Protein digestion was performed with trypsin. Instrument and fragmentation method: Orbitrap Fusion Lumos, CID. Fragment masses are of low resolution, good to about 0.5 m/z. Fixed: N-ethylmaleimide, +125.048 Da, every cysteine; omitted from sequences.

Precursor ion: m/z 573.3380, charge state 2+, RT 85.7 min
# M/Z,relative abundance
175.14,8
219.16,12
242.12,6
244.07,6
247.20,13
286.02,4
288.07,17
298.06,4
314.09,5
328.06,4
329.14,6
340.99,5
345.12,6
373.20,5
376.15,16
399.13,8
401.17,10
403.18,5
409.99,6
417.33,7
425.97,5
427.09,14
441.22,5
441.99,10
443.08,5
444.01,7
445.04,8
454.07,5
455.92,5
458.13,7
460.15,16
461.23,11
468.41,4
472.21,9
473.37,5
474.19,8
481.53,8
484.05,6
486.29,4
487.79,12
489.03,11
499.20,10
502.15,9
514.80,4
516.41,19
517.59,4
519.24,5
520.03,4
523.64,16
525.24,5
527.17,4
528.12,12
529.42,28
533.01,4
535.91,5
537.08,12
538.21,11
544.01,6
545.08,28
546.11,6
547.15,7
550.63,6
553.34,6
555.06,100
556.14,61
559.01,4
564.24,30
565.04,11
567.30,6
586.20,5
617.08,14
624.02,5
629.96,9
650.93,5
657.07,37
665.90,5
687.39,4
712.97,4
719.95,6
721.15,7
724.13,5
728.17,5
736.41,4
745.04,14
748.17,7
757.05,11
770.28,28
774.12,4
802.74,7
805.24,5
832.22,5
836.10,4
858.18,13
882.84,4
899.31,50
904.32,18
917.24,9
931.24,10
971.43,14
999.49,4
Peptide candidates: {"VFELQQILR": "almost certain"}
Modified residues: none
Molecular formula: C53H88N14O14
Theoretical neutral mass: 1144.6604 Da
Precursor mass error: +0.9 ppm
Cleavages seen: 8 of 8
Residues whose order the peaks leave open: none
Peaks accounted for: 175.14 y1; 247.20 b2; 288.07 y2; 376.15 b3; 401.17 y3; 523.64 y8 2+; 564.24 prec-H2O 2+; 617.08 b5; 657.07 y5; 728.17 b6-NH3; 745.04 b6; 770.28 y6; 858.18 b7; 899.31 y7; 971.43 b8